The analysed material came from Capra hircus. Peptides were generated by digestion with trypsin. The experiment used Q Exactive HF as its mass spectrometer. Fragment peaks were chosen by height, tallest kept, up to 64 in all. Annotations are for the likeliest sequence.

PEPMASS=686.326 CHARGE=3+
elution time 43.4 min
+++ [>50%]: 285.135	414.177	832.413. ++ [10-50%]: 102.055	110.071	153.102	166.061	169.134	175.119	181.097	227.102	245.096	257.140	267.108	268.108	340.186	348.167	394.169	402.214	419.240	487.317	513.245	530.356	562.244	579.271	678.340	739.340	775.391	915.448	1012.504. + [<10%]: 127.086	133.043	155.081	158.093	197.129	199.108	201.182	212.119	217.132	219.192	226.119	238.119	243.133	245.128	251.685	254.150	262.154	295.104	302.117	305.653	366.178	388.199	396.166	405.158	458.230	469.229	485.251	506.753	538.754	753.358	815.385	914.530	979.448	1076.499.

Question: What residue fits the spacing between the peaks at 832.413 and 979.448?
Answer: The gap amounts to 147.035; the matching residue is methionine (M) with oxidation at residue mass 147.035.

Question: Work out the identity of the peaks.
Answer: y1 175.119; y3 419.240; y4 579.271; y5 678.340; y6 775.391; y6²⁺ 388.199; y7 832.413; y8 979.448; y9 1076.499; y9²⁺ 538.754; b2 285.135; b3 414.177; b4 513.245; b5²⁺ 305.653; b6 739.340; y1-NH3 158.093; y3-NH3 402.214; y4-NH3 562.244; y7-NH3 815.385; y8-CH4SO 915.448; y9-CH4SO 1012.504; y9-CH4SO²⁺ 506.753; b3-H2O 396.166; a2 257.140; a4 485.251; GP-CO internal 127.086; GP internal 155.081; VP-CO internal 169.134; VP internal 197.129; PE-CO internal 199.108; PF-CO internal 217.132; PE internal 227.102; EL internal 243.133; PM[Oxidation] internal 245.096; PF internal 245.128; GPV internal 254.150; HE internal 267.108; PM[Oxidation]G internal 302.117; PEL internal 340.186; HEV-H2O internal 348.167; HEV internal 366.178; C[Carbamidomethyl]PF internal 405.158; PELE internal 469.229; imm. E 102.055; imm. H 110.071; imm. C(cam) 133.043

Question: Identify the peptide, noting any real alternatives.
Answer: FHEVPELEPM[Oxidation]GPVC[Carbamidomethyl]PFR [probable] / FHEVPELEP[Oxidation]MGPVC[Carbamidomethyl]PFR [unlikely]

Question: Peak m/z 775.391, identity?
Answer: mz=775.391; ion=y6; description=the last 6 residues (PVCPFR), charge 1+

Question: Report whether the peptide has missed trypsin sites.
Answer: No missed sites.

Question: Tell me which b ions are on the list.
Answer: b2, b3, b4, b5 and b6.

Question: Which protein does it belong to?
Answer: Decorin (A0A8C2RH96), residues 42 to 58 (other genes whose proteins hold it: 6).